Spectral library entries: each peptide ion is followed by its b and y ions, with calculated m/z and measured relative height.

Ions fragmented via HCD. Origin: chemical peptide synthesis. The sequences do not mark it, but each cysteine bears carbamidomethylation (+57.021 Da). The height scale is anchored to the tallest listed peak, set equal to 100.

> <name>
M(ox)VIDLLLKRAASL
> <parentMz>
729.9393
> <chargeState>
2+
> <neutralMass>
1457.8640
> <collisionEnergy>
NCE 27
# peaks
132.102 Th / 3 (y1)
219.134 Th / 8 (y2)
247.111 Th / 84 (b2)
290.171 Th / 2 (y3)
360.195 Th / 85 (b3)
361.208 Th / 8 (y4)
436.290 Th / 1 (y8 2+)
475.222 Th / 78 (b4)
492.832 Th / 26 (y9 2+)
517.309 Th / 61 (y5)
549.839 Th / 17 (b9 2+)
550.345 Th / 26 (y10 2+)
585.357 Th / 20 (b10 2+)
588.306 Th / 43 (b5)
606.887 Th / 100 (y11 2+)
620.876 Th / 70 (b11 2+)
645.404 Th / 76 (y6)
664.392 Th / 38 (b12 2+)
701.390 Th / 39 (b6)
758.488 Th / 96 (y7)
814.474 Th / 15 (b7)
871.572 Th / 69 (y8)
942.569 Th / 2 (b8)
984.656 Th / 54 (y9)
1098.670 Th / 4 (b9)
1099.683 Th / 86 (y10)
1212.767 Th / 58 (y11)
1240.745 Th / 2 (b11)
1311.836 Th / 4 (y12)
//

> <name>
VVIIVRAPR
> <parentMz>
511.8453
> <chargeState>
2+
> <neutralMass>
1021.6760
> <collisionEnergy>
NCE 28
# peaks
175.119 Th / 100 (y1)
199.144 Th / 50 (b2)
312.228 Th / 28 (b3)
343.209 Th / 21 (y3)
356.235 Th / 11 (y6 2+)
412.777 Th / 40 (y7 2+)
462.311 Th / 21 (y8 2+)
598.378 Th / 13 (y5)
711.462 Th / 16 (y6)
751.519 Th / 13 (b7)
824.547 Th / 17 (y7)
//

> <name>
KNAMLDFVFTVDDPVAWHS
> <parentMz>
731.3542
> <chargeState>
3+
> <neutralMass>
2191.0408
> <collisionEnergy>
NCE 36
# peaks
106.050 Th / 41 (y1)
243.109 Th / 100 (y2)
300.150 Th / 3 (y5 2+)
348.677 Th / 23 (y6 2+)
410.705 Th / 7 (b7 2+)
429.188 Th / 41 (y3)
445.223 Th / 12 (b4)
460.239 Th / 13 (b8 2+)
500.225 Th / 50 (y4)
558.307 Th / 26 (b5)
584.297 Th / 10 (b10 2+)
599.294 Th / 13 (y5)
673.334 Th / 51 (b6)
696.346 Th / 98 (y6)
811.373 Th / 26 (y7)
820.402 Th / 93 (b7)
919.471 Th / 84 (b8)
926.400 Th / 53 (y8)
1025.469 Th / 20 (y9)
1066.539 Th / 16 (b9)
1126.516 Th / 13 (y10)
1167.587 Th / 7 (b10)
1273.585 Th / 7 (y11)
//

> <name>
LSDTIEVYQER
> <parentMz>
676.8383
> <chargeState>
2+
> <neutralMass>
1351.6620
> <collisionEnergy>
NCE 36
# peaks
175.119 Th / 25 (y1)
201.123 Th / 20 (b2)
304.162 Th / 5 (y2)
316.150 Th / 9 (b3)
417.198 Th / 14 (b4)
432.220 Th / 9 (y3)
530.282 Th / 1 (b5)
595.283 Th / 38 (y4)
694.352 Th / 47 (y5)
823.394 Th / 100 (y6)
936.479 Th / 37 (y7)
1037.526 Th / 26 (y8)
1152.553 Th / 24 (y9)
1239.585 Th / 25 (y10)
//

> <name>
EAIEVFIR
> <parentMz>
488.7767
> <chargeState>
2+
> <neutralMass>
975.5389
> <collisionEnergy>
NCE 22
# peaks
175.119 Th / 10 (y1)
201.087 Th / 30 (b2)
267.674 Th / 1 (y4 2+)
288.203 Th / 21 (y2)
314.171 Th / 10 (b3)
332.195 Th / 4 (y5 2+)
388.737 Th / 33 (y6 2+)
424.255 Th / 2 (y7 2+)
435.271 Th / 100 (y3)
443.214 Th / 5 (b4)
534.340 Th / 77 (y4)
542.282 Th / 2 (b5)
663.382 Th / 99 (y5)
689.350 Th / 1 (b6)
776.466 Th / 31 (y6)
847.504 Th / 3 (y7)
//

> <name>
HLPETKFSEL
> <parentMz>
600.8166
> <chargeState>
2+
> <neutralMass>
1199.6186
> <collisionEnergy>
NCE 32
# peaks
132.102 Th / 2 (y1)
251.150 Th / 100 (b2)
261.145 Th / 1 (y2)
348.177 Th / 1 (y3)
427.232 Th / 1 (b7 2+)
475.745 Th / 5 (y8 2+)
477.246 Th / 2 (b4)
495.245 Th / 2 (y4)
532.287 Th / 1 (y9 2+)
578.293 Th / 1 (b5)
623.340 Th / 7 (y5)
706.388 Th / 3 (b6)
724.388 Th / 10 (y6)
853.430 Th / 3 (y7)
950.483 Th / 42 (y8)
1063.567 Th / 2 (y9)
//

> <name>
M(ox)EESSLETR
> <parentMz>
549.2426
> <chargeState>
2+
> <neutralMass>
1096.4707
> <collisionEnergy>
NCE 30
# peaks
175.119 Th / 7 (y1)
276.167 Th / 37 (y2)
277.085 Th / 42 (b2)
303.166 Th / 1 (y5 2+)
405.209 Th / 22 (y3)
406.128 Th / 30 (b3)
411.204 Th / 1 (y7 2+)
493.160 Th / 4 (b4)
518.293 Th / 24 (y4)
605.325 Th / 36 (y5)
692.357 Th / 96 (y6)
821.400 Th / 100 (y7)
950.443 Th / 25 (y8)
//

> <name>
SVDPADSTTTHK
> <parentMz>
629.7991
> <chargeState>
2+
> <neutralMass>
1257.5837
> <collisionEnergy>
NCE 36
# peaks
147.113 Th / 15 (y1)
187.108 Th / 77 (b2)
284.172 Th / 36 (y2)
302.135 Th / 36 (b3)
385.219 Th / 19 (y3)
430.709 Th / 8 (y8 2+)
470.225 Th / 14 (b5)
479.235 Th / 76 (y9 2+)
486.267 Th / 17 (y4)
536.749 Th / 7 (y10 2+)
587.315 Th / 15 (y5)
674.347 Th / 47 (y6)
789.374 Th / 76 (y7)
860.411 Th / 77 (y8)
957.464 Th / 100 (y9)
1072.491 Th / 32 (y10)
//

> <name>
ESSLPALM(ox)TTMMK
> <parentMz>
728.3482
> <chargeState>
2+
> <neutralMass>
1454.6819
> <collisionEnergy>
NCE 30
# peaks
147.113 Th / 9 (y1)
217.082 Th / 3 (b2)
304.114 Th / 17 (b3)
417.198 Th / 2 (b4)
520.253 Th / 49 (y9 2+)
611.289 Th / 7 (y5)
758.325 Th / 7 (y6)
871.409 Th / 13 (y7)
942.446 Th / 9 (y8)
1039.498 Th / 100 (y9)
//

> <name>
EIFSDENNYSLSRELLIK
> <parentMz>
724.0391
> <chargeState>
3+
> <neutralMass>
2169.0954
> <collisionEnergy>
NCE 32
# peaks
147.113 Th / 78 (y1)
243.134 Th / 100 (b2)
260.197 Th / 30 (y2)
373.281 Th / 7 (y3)
390.202 Th / 7 (b3)
668.385 Th / 8 (y11 2+)
725.407 Th / 24 (y12 2+)
771.509 Th / 6 (y6)
789.928 Th / 21 (y13 2+)
847.441 Th / 27 (y14 2+)
858.541 Th / 8 (y7)
890.957 Th / 60 (y15 2+)
964.492 Th / 90 (y16 2+)
1058.657 Th / 9 (y9)
1221.720 Th / 9 (y10)
//

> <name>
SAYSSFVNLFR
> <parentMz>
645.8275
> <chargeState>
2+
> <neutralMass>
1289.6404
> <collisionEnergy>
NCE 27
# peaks
159.076 Th / 27 (b2)
175.119 Th / 9 (y1)
322.140 Th / 31 (b3)
322.187 Th / 18 (y2)
324.695 Th / 1 (y5 2+)
398.229 Th / 1 (y6 2+)
409.172 Th / 12 (b4)
435.271 Th / 9 (y3)
441.745 Th / 2 (y7 2+)
496.204 Th / 2 (b5)
549.314 Th / 42 (y4)
566.793 Th / 14 (y9 2+)
602.311 Th / 1 (y10 2+)
643.272 Th / 2 (b6)
648.383 Th / 49 (y5)
742.341 Th / 1 (b7)
795.451 Th / 47 (y6)
856.384 Th / 1 (b8)
882.483 Th / 72 (y7)
969.515 Th / 100 (y8)
1116.536 Th / 1 (b10)
1132.579 Th / 27 (y9)
1203.616 Th / 1 (y10)
//

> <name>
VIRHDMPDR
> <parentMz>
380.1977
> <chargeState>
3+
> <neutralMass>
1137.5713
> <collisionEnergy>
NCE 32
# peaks
175.119 Th / 100 (y1)
194.103 Th / 8 (y3 2+)
213.160 Th / 3 (b2)
253.664 Th / 8 (b4 2+)
290.146 Th / 16 (y2)
311.177 Th / 43 (b5 2+)
369.261 Th / 13 (b3)
385.666 Th / 10 (y6 2+)
387.199 Th / 85 (y3)
463.717 Th / 20 (y7 2+)
506.320 Th / 6 (b4)
518.239 Th / 38 (y4)
520.259 Th / 48 (y8 2+)
621.347 Th / 35 (b5)
633.266 Th / 12 (y5)
770.325 Th / 8 (y6)
//

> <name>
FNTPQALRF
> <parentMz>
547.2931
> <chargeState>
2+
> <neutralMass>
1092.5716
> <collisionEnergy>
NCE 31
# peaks
166.086 Th / 6 (y1)
262.119 Th / 45 (b2)
322.187 Th / 5 (y2)
363.166 Th / 12 (b3)
366.214 Th / 31 (y6 2+)
416.737 Th / 7 (y7 2+)
435.271 Th / 7 (y3)
464.754 Th / 8 (b8 2+)
506.309 Th / 17 (y4)
634.367 Th / 19 (y5)
731.420 Th / 100 (y6)
832.468 Th / 31 (y7)
946.510 Th / 10 (y8)
//

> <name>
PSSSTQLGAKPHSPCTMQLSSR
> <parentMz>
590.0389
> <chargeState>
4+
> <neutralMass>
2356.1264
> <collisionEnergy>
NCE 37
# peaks
175.119 Th / 20 (y1)
185.092 Th / 25 (b2)
262.151 Th / 9 (y2)
272.124 Th / 10 (b3)
349.183 Th / 43 (y3)
359.156 Th / 9 (b4)
426.886 Th / 2 (b13 3+)
460.204 Th / 9 (b5)
462.267 Th / 59 (y4)
512.581 Th / 4 (b15 3+)
540.252 Th / 24 (y9 2+)
588.262 Th / 23 (b6)
590.326 Th / 100 (y5)
596.309 Th / 6 (b12 2+)
639.826 Th / 8 (b13 2+)
652.298 Th / 6 (y11 2+)
700.824 Th / 21 (y12 2+)
721.366 Th / 39 (y6)
764.872 Th / 7 (y13 2+)
800.390 Th / 3 (y14 2+)
822.414 Th / 36 (y7)
828.901 Th / 23 (y15 2+)
829.405 Th / 23 (b9)
885.443 Th / 11 (y16 2+)
957.500 Th / 2 (b10)
982.444 Th / 19 (y8)
999.996 Th / 2 (y18 2+)
1079.497 Th / 39 (y9)
1166.529 Th / 18 (y10)
1303.588 Th / 5 (y11)
1400.641 Th / 18 (y12)
//